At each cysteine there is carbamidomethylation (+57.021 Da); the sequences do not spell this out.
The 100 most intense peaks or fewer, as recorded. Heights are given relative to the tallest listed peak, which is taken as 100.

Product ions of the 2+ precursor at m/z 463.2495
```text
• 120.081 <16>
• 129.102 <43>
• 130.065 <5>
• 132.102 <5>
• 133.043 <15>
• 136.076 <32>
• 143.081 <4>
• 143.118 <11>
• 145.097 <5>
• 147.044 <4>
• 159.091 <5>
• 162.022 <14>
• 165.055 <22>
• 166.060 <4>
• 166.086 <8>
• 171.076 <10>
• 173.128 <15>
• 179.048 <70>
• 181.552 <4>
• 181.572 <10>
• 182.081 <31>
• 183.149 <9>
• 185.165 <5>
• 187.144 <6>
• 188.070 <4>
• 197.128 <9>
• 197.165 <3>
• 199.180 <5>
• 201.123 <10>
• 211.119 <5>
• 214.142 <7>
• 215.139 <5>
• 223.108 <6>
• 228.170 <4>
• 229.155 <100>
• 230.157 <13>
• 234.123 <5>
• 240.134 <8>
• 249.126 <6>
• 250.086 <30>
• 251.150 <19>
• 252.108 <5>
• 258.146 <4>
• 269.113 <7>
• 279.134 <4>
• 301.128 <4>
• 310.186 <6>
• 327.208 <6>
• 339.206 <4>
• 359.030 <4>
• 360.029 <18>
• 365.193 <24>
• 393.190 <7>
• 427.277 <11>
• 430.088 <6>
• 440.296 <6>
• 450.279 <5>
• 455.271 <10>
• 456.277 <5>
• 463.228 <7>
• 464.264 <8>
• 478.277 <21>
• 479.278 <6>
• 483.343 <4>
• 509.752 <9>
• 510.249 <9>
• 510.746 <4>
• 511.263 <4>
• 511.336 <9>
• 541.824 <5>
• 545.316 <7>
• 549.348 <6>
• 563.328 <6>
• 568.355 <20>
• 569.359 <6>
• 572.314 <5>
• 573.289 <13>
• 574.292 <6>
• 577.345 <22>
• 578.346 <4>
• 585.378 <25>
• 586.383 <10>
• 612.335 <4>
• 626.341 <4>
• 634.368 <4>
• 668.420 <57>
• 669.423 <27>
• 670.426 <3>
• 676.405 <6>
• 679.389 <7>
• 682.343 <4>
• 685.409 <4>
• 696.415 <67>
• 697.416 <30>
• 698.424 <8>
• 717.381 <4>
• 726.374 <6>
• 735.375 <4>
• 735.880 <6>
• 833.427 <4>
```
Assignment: IHNLVVAC
ID confidence: 99%
Modified residues: only the fixed ones
Matched intensity: 19%
Bond coverage: 6 of 7
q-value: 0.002
Protein match: Alpha-adducin (ADD1, P35611)
Organism: Homo sapiens
Observed mass: 924.484 Da
Peptide ends: one end was not made by the enzyme
Peak annotations:
immonium C(cam): 133.04
y1: 179.05
y2: 250.09
b2: 251.15
b3: 365.19
a4: 450.28
b4: 478.28
b4 isotope: 479.28
a5: 549.35
b5: 577.35
b5 isotope: 578.35

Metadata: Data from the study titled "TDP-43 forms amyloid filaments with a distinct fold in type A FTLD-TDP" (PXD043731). organism=Homo sapiens. Proteolysis was carried out with chymotrypsin. Setup: Orbitrap Eclipse, HCD.